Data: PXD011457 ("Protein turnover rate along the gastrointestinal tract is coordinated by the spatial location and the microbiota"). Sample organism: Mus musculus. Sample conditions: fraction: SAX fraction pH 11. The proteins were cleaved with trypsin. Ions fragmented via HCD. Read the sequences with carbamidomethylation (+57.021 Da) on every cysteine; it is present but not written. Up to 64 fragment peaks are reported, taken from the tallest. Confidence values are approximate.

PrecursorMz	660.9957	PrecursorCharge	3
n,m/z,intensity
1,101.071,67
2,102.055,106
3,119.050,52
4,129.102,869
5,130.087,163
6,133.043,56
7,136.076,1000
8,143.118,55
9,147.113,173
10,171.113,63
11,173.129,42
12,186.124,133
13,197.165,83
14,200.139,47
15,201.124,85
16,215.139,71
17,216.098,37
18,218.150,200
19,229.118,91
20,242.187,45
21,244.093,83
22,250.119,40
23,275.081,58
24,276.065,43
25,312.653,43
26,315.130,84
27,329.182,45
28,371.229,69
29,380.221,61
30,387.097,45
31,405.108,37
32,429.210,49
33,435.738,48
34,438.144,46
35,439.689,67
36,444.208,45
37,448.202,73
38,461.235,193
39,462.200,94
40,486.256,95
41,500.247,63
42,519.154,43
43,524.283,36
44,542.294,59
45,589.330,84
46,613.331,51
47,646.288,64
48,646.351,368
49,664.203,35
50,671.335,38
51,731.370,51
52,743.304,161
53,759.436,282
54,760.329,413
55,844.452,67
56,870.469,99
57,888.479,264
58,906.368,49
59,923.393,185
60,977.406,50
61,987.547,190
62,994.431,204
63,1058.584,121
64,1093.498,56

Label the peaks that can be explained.
136.076 [Y immonium], 129.102 [y1-H2O], 760.329 [b6], 646.351 [y6], 759.436 [y7], 888.479 [y8], 994.431 [b8], 218.150 [y2], 461.235 [y4], 987.547 [y9], 923.393 [b7], 147.113 [y1], 130.087 [y1-NH3], 743.304 [b6-NH3], 186.124 [int. GK], 1058.584 [y10], 102.055 [E immonium], 870.469 [y8-H2O], 486.256 [b4], 462.200 [b7^2], 229.118 [int. VE], 201.124 [y2-NH3], 315.130 [b5-NH3^2], 589.330 [y5], 244.093 [int. NE], 371.229 [b3], 646.288 [b5], 171.113 [int. AV], 380.221 [y7^2], 275.081 [int. CN], 1093.498 [b9], 133.043 [C(cam) immonium], 143.118 [int. AV-CO], 977.406 [b8-NH3], 906.368 [b7-NH3], 429.210 [int. GKNE], 435.738 [y8-H2O^2], 200.139 [y2-H2O], 438.144 [int. CNY], 242.187 [b2], 329.182 [y3-H2O], 387.097 [int. EN(+0.98)C-H2O], 444.208 [y4-NH3], 519.154 [int. EN(+0.98)CN], 276.065 [int. N(+0.98)C], 216.098 [int. NE-CO], 405.108 [int. EN(+0.98)C]

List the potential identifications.
#1 KIEN(+0.98)CNYAVELGKNEAK (prob. 0.98)

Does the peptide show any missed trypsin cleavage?
Missed cleavage count: 2; located after K1 and K13.

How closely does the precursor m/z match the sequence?
A theoretical m/z of 660.9947 puts the error at +1.5 ppm.